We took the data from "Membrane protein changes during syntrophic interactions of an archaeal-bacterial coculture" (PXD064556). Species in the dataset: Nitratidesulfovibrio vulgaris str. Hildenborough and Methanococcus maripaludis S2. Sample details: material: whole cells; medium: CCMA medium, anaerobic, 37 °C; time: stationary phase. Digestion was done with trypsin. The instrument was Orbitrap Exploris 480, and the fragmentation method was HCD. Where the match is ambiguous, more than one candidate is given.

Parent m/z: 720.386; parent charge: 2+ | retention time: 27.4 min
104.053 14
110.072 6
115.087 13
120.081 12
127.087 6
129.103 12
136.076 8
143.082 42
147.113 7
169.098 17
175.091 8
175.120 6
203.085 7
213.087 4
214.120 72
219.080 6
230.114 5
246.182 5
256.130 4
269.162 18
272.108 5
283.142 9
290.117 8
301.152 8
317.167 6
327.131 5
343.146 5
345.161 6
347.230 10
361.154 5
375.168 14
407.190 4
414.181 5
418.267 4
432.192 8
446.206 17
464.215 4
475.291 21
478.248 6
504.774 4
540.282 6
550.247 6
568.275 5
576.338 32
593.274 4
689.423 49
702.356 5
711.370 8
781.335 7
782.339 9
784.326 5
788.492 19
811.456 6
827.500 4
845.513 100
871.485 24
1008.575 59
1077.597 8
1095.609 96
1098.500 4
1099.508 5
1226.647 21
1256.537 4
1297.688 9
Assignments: 845.51 = y9, 1095.61 = y11, 214.12 = b3, 1008.58 = y10, 689.42 = y7, 143.08 = b2, 576.34 = y6, 1226.65 = y12, 475.29 = y5, 788.49 = y8, 104.05 = M immonium, 115.09 = a2, 129.10 = y1-H2O, 347.23 = y3, 1297.69 = y13, 175.09 = int AM-CO, 290.12 = int AMS, 136.08 = Y immonium, 1077.60 = y11-H2O, 432.19 = b5, 203.09 = int AM, 147.11 = y1, 219.08 = int MS, 345.16 = b4, 317.17 = a4, 414.18 = b5-H2O, 272.11 = int AMS-H2O, 246.18 = y2, 230.11 = int TGA, 361.15 = int AAMS, 418.27 = y4, 827.50 = y9-H2O
Call: AAAMSYGVLTGATVK [99%]
Theoretical neutral mass: 1438.7490 Da
Explained intensity: 73%
Backbone bonds with an ion: 13 of 14
Protein match: Adenylate kinase (adkA, Q6LYG0)
Residues: 157-171
Order not fixed by the main ion series: none